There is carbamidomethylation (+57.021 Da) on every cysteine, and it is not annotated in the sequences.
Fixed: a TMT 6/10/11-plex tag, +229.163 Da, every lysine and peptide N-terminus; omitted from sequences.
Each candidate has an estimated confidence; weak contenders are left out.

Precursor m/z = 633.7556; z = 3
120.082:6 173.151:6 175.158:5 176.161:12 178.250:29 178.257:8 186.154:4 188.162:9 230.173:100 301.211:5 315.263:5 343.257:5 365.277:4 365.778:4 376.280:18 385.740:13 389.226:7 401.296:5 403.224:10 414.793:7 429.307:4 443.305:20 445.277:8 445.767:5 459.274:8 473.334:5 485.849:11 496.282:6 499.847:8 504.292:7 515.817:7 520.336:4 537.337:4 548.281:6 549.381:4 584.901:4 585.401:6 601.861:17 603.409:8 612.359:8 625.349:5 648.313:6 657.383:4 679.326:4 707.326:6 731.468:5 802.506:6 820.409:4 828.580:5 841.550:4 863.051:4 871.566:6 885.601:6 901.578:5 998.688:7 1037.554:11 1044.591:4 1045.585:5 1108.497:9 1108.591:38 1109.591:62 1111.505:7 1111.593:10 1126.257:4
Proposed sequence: KGLAGLVAQNKL [good, 90%]
Modifications: only the fixed ones; Molecular formula: C78[13C]12H158N19[15N]3O21; Monoisotopic mass: 1898.2286 Da; Precursor error: +8.6 ppm; Bond coverage: 6 of 11; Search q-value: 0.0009; Protein match: Methyl-accepting chemotaxis sensory transducer (Dhaf_0686, B8FVW4); Residues: 414-425; Observed mass: 1898.245 Da; Stretches of unproven order: K1-A4, N10-L12
Explained peaks:
230.173 → whole tag
414.793 → b4^2
443.305 → b5^2
499.847 → b6^2
549.381 → b7^2
584.901 → b8^2
585.401 → y3-H2O
603.409 → y3
731.468 → y4
802.506 → y5
828.580 → b4
885.601 → b5
901.578 → y6
998.688 → b6

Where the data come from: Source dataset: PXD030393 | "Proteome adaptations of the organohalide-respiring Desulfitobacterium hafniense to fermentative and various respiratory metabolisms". This sample is of Desulfitobacterium hafniense DCB-2 origin. Recorded for this sample: strain: DCB-2; material: cells; extract: OFF-Gel peptide fraction; fraction: 12. Proteolysis: trypsin. Measured on Orbitrap Fusion Lumos (HCD).